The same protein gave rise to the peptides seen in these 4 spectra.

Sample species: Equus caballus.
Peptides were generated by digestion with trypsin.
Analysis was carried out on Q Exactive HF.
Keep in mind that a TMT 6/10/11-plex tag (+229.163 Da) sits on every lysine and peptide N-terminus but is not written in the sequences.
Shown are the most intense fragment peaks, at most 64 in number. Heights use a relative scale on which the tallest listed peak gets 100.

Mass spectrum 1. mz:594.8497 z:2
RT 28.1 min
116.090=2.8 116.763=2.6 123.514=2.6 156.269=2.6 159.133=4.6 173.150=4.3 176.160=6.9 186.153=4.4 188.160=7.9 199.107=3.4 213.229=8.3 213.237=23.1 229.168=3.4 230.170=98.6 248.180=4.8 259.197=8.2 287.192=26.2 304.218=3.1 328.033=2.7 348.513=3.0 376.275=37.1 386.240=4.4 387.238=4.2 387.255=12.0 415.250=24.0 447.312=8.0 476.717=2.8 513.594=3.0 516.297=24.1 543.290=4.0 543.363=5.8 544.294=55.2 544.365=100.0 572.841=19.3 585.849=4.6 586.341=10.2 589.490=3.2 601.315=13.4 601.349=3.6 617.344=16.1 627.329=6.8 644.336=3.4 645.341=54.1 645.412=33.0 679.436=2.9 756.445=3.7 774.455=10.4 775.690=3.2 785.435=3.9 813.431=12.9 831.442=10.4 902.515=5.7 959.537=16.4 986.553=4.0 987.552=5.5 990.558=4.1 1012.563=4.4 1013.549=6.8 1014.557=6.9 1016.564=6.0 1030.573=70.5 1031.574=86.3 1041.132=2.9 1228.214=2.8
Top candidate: GQETPAK
Confidence: confident, 99%
Explained peaks:
* 376.275 = y1
* 447.312 = y2
* 544.365 = y3
* 645.412 = y4
* 774.455 = y5
* 902.515 = y6
* 287.192 = b1
* 415.250 = b2
* 544.294 = b3
* 645.341 = b4
* 813.431 = b6
* 756.445 = y5-H2O
* 627.329 = b4-H2O
* 259.197 = a1
* 387.255 = a2
* 516.297 = a3
* 617.344 = a4
* 785.435 = a6
* 585.849 = precursor-H2O 2+
* 586.341 = precursor-NH3 2+
* 199.107 = internal TP
* 230.170 = cleaved tag

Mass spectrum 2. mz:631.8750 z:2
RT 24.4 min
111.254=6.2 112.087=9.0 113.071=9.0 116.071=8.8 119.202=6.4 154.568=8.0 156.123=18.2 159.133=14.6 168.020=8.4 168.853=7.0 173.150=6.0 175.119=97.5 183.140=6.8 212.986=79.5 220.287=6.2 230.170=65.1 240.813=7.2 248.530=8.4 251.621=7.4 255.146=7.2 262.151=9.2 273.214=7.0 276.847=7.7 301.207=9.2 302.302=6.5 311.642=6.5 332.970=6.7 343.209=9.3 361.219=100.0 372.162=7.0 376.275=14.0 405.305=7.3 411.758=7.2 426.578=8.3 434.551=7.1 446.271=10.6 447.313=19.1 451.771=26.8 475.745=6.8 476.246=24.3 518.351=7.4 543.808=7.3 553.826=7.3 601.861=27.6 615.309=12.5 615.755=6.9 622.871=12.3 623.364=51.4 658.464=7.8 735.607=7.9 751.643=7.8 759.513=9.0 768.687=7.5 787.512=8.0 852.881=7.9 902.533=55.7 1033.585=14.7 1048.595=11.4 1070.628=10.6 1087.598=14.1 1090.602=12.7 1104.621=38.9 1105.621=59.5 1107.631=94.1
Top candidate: AKEDVSR
Confidence: confident, 99%
Explained peaks:
* 175.119 = y1
* 262.151 = y2
* 361.219 = y3
* 476.246 = y4
* 301.207 = b1
* 658.464 = b2
* 787.512 = b3
* 902.533 = b4
* 451.771 = b4 2+
* 343.209 = y3-H2O
* 1070.628 = b6-H2O
* 273.214 = a1
* 759.513 = a3
* 622.871 = precursor-H2O 2+
* 623.364 = precursor-NH3 2+
* 112.087 = immonium R-NH3
* 230.170 = cleaved tag

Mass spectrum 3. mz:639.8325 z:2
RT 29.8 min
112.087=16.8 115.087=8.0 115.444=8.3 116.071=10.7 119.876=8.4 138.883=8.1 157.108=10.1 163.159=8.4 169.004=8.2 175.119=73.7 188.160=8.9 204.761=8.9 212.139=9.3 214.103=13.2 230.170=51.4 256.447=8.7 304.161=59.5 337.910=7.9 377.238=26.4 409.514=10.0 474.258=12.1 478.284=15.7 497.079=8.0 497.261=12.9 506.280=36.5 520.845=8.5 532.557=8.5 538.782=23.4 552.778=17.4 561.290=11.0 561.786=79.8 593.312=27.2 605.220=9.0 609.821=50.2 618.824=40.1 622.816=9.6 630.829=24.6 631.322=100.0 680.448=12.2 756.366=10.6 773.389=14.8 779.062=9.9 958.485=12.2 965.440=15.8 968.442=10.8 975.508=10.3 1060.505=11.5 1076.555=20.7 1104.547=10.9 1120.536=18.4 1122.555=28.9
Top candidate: FESPREER
Confidence: confident, 99%
Explained peaks:
* 175.119 = y1
* 304.161 = y2
* 773.389 = y6
* 377.238 = b1
* 506.280 = b2
* 593.312 = b3
* 975.508 = b6
* 1104.547 = b7
* 552.778 = b7 2+
* 157.108 = y1-H2O
* 756.366 = y6-NH3
* 958.485 = b6-NH3
* 478.284 = a2
* 1076.555 = a7
* 630.829 = precursor-H2O 2+
* 631.322 = precursor-NH3 2+
* 112.087 = immonium R-NH3
* 230.170 = cleaved tag

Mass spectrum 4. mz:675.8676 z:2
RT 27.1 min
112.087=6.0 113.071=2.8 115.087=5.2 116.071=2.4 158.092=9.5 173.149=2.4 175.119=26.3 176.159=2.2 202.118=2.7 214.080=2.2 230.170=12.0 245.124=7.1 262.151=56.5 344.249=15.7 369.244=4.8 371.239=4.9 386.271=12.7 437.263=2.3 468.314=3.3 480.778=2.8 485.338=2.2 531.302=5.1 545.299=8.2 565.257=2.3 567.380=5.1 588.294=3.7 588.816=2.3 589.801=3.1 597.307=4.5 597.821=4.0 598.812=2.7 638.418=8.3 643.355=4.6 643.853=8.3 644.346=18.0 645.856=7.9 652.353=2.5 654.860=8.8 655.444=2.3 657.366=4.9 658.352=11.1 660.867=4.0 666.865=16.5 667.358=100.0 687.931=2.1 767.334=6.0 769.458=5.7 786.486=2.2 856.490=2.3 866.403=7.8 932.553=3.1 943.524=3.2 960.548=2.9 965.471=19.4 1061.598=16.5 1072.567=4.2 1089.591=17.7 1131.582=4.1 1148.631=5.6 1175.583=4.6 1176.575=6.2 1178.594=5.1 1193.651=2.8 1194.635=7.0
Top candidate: RVVAMSSESR
Confidence: confident, 99%
Explained peaks:
* 175.119 = y1
* 262.151 = y2
* 565.257 = y5
* 767.334 = y7
* 866.403 = y8
* 965.471 = y9
* 386.271 = b1
* 485.338 = b2
* 655.444 = b4
* 786.486 = b5
* 437.263 = b6 2+
* 960.548 = b7
* 480.778 = b7 2+
* 1089.591 = b8
* 545.299 = b8 2+
* 588.816 = b9 2+
* 158.092 = y1-NH3
* 245.124 = y2-NH3
* 468.314 = b2-NH3
* 567.380 = b3-NH3
* 638.418 = b4-NH3
* 769.458 = b5-NH3
* 856.490 = b6-NH3
* 943.524 = b7-NH3
* 1072.567 = b8-NH3
* 932.553 = a7
* 1061.598 = a8
* 666.865 = precursor-H2O 2+
* 667.358 = precursor-NH3 2+
* 112.087 = immonium R-NH3
* 230.170 = cleaved tag

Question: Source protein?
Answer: Starch-binding domain-containing protein 1 (STBD1, A0A9L0RI06).

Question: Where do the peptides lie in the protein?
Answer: FESPREER (141-148), GQETPAK (153-159), AKEDVSR (178-184), RVVAMSSESR (248-257).

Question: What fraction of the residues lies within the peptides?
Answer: Covered: 32 of 353 residues = 9%.